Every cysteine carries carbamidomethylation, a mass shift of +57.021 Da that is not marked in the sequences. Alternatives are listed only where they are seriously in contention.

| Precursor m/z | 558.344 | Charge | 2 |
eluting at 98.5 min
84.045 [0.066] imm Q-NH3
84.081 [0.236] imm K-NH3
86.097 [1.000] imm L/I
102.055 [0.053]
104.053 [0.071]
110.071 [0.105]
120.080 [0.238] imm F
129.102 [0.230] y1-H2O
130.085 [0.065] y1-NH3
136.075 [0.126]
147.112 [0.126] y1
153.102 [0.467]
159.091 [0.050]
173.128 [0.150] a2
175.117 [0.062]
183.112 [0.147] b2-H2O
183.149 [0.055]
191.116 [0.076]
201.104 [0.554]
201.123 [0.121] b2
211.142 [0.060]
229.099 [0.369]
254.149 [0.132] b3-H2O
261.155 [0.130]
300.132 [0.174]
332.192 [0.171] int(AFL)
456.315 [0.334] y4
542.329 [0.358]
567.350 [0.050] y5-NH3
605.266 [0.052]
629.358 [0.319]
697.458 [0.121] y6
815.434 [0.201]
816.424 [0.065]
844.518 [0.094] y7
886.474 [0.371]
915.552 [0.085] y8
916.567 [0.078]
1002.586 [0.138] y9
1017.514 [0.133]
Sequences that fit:
1) ISAFLQPLVK (prob. 0.99)
Modifications: none | Molecular formula: C54H90N12O13 | Calculated mass: 1114.6750 Da | Intensity explained: 47% | Bonds covered: 6 of 9 | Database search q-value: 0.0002 | Stretches of unproven order: L5-Q6, P7-V9

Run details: Species of origin: Bacillus atrophaeus ATCC 9372. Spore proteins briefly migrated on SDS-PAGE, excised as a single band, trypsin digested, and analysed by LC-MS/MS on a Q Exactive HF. Sample details: strain: ATCC 9372; material: spores; extract: SDS-PAGE single band, trypsin digest. The digest was prepared with trypsin. Spectra were acquired on Q Exactive HF.